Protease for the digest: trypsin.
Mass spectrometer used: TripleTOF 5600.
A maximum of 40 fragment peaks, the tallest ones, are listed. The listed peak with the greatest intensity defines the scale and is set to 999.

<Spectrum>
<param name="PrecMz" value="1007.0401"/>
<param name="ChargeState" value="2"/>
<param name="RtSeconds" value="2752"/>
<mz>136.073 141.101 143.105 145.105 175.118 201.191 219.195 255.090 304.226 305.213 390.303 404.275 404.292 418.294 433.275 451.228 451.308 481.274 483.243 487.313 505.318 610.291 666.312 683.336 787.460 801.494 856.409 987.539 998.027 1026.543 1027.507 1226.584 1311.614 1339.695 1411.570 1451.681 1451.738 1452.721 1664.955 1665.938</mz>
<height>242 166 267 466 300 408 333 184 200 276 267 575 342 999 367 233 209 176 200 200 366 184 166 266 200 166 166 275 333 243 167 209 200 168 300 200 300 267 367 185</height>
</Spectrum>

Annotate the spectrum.
ion	m/z
y1 +R	175.118
y3 +FE	451.228
y6 +EYL	856.409
y10	1226.584
y12 +PQ	1451.738
b1 +(+304.21)-L	418.294
b5	787.460
b7 +AE	987.539
b2-H2O	487.313
a1	390.303
parent-H2O^2	998.027
imm Y	136.073
whole tag	305.213

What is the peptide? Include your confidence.
(+304.21)-LSGPQAELGEYLFER (99%)